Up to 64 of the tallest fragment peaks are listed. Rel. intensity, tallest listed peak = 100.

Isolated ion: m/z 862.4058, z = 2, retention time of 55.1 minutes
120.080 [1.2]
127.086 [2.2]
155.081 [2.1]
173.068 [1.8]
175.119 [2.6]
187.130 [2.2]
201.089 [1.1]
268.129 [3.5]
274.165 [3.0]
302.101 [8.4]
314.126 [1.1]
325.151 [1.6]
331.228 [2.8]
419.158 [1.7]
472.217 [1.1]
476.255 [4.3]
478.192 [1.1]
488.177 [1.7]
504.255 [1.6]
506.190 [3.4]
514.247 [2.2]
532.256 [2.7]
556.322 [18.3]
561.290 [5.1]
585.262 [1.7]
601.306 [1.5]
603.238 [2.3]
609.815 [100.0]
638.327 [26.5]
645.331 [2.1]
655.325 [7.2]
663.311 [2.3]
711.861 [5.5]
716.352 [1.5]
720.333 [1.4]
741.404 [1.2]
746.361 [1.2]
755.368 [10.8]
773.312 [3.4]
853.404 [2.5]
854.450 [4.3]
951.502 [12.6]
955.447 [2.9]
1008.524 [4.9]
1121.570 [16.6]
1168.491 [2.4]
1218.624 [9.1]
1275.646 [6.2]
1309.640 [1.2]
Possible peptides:
- DGEFGPP(+15.99)GPP(+15.99)GQPGQVR, probability 90%
Mods: oxidation on P7 and oxidation on P10
Molecular formula: C74H110N22O26
Explained intensity: 83%
Cleavages seen: 10 of 16
Protein: Col_cuticle_N domain-containing protein (HPBE_LOCUS18770, A0A183G9X5)
Protein positions: 196-212
Species: Heligmosomoides polygyrus
Observed mass: 1722.797 Da
Residues whose order the peaks leave open: D1-E3, G11-Q12, P13-V16
Peak annotations: {"120.080": "imm F", "127.086": "internal GP-CO", "155.081": "internal GP", "175.119": "y1+", "268.129": "internal GPP(+15.99)", "302.101": "b3+", "325.151": "internal GPP(+15.99)G", "476.255": "y9++", "478.192": "a5+", "488.177": "b5-H2O+", "506.190": "b5+", "556.322": "y5+", "561.290": "y11++", "601.306": "y12-NH3++", "603.238": "b6+", "609.815": "y12++", "638.327": "y13++", "711.861": "y14++", "741.404": "y7+", "773.312": "b8+", "853.404": "p-H2O++", "854.450": "y8+", "951.502": "y9+", "1008.524": "y10+", "1121.570": "y11+", "1168.491": "b12+", "1218.624": "y12+", "1275.646": "y13+"}

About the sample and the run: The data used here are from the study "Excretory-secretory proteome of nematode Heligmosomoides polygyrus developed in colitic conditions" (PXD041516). Organism(s): Heligmosomoides polygyrus bakeri. Experimental condition: material: excretory-secretory products; time: L4 stage (6 days post infection). The peptides come from proteins digested with trypsin. What were the spectra measured on? LTQ Orbitrap Elite.